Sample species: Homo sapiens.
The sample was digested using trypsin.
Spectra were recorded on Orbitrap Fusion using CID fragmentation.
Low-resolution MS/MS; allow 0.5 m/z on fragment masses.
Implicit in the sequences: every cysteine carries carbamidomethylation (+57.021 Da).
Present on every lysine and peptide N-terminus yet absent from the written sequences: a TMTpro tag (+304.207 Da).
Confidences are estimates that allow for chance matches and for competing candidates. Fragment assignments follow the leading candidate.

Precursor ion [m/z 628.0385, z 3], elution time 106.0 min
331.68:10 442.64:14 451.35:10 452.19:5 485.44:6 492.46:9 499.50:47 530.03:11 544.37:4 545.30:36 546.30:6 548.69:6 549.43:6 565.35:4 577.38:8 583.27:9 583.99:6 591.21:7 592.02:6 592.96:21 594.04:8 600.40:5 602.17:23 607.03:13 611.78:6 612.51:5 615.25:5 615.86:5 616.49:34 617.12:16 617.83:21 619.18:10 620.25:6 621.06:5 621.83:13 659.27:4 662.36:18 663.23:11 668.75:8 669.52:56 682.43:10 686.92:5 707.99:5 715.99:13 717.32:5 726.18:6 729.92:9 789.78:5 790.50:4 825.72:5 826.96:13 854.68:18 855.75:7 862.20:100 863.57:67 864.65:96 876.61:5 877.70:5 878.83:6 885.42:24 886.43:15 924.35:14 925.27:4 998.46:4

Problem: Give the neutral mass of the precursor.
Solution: That works out to 1881.094 Da: (m/z − 1.00728) × 3.

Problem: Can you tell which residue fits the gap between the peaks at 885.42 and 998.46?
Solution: That is a gap of 113.04, so it matches leucine or isoleucine (L/I) (residue mass 113.08).

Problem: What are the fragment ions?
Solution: 499.50 is b3²⁺ or y9²⁺, 545.30 is y4, 546.30 is y4 13C, 583.27 is b5²⁺, 669.52 is b7²⁺, 715.99 is y10²⁺, 717.32 is y6, 726.18 is b8²⁺, 854.68 is b10²⁺, 885.42 is y8, 886.43 is y8 13C, 998.46 is y9

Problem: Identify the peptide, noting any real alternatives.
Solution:
1. FKLPAGDLQER 99%

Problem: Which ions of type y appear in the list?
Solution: y4, y6, y8, y9 and y10.

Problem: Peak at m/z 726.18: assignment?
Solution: Ion b8²⁺ is the peak at m/z 726.18: the first 8 residues (FKLPAGDL), charge 2+.

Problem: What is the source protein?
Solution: Syntaxin-10 (STX10, O60499), residues 78 to 88.

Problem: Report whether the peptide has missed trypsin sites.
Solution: 1, C-terminal to K2.